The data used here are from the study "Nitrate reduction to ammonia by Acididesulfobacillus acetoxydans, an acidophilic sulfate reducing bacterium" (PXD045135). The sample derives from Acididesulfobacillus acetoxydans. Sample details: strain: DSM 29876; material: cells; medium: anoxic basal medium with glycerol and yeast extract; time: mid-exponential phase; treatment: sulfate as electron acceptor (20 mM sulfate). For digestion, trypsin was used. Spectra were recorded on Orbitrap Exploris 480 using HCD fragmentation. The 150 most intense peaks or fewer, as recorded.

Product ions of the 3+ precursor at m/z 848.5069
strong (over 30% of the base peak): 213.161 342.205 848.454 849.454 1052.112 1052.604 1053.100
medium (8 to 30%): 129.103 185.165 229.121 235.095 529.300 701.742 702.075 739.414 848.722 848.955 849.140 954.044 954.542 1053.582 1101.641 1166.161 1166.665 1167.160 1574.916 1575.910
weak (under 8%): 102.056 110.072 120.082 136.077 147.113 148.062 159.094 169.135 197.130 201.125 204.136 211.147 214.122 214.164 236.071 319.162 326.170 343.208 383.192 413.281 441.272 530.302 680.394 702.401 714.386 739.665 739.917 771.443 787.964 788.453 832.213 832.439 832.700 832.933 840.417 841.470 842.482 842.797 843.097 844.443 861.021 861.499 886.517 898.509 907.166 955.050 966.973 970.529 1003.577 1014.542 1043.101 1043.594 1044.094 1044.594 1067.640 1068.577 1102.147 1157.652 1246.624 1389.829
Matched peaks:
m/z 1052.11: y21 2+
m/z 342.21: b3
m/z 213.16: b2
m/z 529.30: y5
m/z 185.17: a2
m/z 1166.67: y23 2+ 13C
m/z 1167.16: y23 2+ 13C2
m/z 1166.16: y23 2+
m/z 954.54: y19 2+ 13C
m/z 954.04: y19 2+
m/z 129.10: y1-H2O
m/z 1101.64: y22 2+
m/z 229.12: int VE
m/z 343.21: b3 13C
m/z 204.14: y2
m/z 1044.09: y21-H2O 2+ 13C2
m/z 955.05: y19 2+ 13C2
m/z 1157.65: y23-NH3 2+
m/z 714.39: y7
m/z 319.16: y3
m/z 1043.59: y21-H2O 2+ 13C
m/z 169.14: int VP-CO
m/z 1102.15: y22 2+ 13C
m/z 1003.58: y20 2+
m/z 197.13: int VP
m/z 530.30: y5 13C
m/z 201.13: int VE-CO
m/z 1043.10: y21-H2O 2+
m/z 441.27: b4
m/z 147.11: y1
m/z 842.48: p-H2O 3+
m/z 413.28: a4
m/z 214.16: b2 13C
m/z 1044.59: y21-H2O 2+ 13C3
m/z 898.51: y9
m/z 102.06: immonium E
m/z 383.19: int PVGE
m/z 861.02: y17 2+
m/z 211.15: int PI
Top hit: IVEVPVGEALIGRVVNALGQPIDGK
Match confidence: 90%
Also possible: none
Elemental formula: C114H195N31O34; Intensity explained: 47%; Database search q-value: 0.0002; From protein: ATP synthase subunit alpha (atpA, A0A8S0W1Q7); Taxon: Acididesulfobacillus acetoxydans; Observed mass: 2542.499 Da; Residues the ladder does not order: I1-V2, G7-E8, A9-N16, A17-L18, G19-Q20, P21-I22